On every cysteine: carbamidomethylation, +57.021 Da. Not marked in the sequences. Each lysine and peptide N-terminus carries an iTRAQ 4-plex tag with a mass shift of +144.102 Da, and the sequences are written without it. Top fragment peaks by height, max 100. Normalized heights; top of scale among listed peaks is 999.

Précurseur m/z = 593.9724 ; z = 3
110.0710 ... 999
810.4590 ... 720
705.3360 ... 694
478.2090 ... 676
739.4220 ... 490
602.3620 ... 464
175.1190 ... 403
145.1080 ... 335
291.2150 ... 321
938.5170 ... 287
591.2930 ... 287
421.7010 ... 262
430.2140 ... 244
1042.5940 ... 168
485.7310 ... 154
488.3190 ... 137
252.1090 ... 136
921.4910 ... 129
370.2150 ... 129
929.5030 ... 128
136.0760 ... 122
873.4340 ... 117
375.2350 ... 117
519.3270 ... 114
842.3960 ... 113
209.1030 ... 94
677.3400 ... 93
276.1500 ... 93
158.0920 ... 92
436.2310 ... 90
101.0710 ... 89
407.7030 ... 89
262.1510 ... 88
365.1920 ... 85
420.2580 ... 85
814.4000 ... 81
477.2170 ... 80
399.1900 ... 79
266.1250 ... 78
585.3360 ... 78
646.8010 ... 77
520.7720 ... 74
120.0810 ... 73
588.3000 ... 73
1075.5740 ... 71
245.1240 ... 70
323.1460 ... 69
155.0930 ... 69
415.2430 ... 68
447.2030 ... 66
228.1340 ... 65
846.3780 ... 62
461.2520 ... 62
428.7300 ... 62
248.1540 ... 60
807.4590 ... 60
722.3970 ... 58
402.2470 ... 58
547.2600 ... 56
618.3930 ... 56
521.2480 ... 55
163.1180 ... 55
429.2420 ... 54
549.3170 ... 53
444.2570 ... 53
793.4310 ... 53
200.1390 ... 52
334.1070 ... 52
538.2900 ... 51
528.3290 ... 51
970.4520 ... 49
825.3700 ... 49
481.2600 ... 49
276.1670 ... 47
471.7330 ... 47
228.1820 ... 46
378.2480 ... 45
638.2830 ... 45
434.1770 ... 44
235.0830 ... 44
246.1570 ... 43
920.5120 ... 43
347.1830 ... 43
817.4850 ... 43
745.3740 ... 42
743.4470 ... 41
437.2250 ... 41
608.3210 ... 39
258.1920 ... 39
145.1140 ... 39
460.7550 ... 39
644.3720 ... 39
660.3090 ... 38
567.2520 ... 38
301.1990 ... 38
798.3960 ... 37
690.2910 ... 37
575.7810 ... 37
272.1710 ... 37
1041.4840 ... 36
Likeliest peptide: MSDLNHQAHNLLSR [very high]
Modified residues: only the fixed ones
Molecular formula: C71[13C]3H122N25[15N]O23S
Monoisotopic mass: 1778.8968 Da
Precursor error: -0.8 ppm
Backbone bonds with an ion: 12 of 13
Measured neutral mass: 1778.895 Da
Identified fragments: 110.0710 = imm H | 810.4590 = y7 | 705.3360 = b5 | 478.2090 = b3 | 739.4220 = y6 | 602.3620 = y5 | 175.1190 = y1 | 145.1080 = tag ion | 938.5170 = y8 | 591.2930 = b4 | 421.7010 = b6(2+) | 485.7310 = b7(2+) | 488.3190 = y4 | 252.1090 = int(NH) | 921.4910 = y8-17 | 370.2150 = y6(2+) | 375.2350 = y3 | 842.3960 = b6 | 209.1030 = int(AH) | 677.3400 = a5 | 276.1500 = b1 | 158.0920 = y1-17 | 436.2310 = int(AHNL) | 101.0710 = imm Q | 262.1510 = y2 | 365.1920 = int(LNH) | 814.4000 = a6 | 477.2170 = b7-17(2+) | 266.1250 = int(HQ) | 585.3360 = y5-17 | 646.8010 = b10(2+) | 588.3000 = prec-17(3+) | 1075.5740 = y9 | 245.1240 = y2-17 | 323.1460 = int(AHN) | 228.1340 = int(LN) | 461.2520 = y8-17(2+) | 248.1540 = a1 | 722.3970 = y6-17 | 521.2480 = b8(2+) | 793.4310 = y7-17 | 200.1390 = int(LN-28) | 538.2900 = y9(2+) | 970.4520 = b7 | 825.3700 = b6-17 | 638.2830 = b10-17(2+) | 920.5120 = y8-18 | 460.7550 = y8-18(2+) | 1041.4840 = b8

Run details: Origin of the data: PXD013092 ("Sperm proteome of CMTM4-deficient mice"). The material is from Mus musculus. Experimental condition: material: sperm; itraq mix: Cmtm4 knockout and wild type. The digest was prepared with trypsin. The measurements were made on Q Exactive.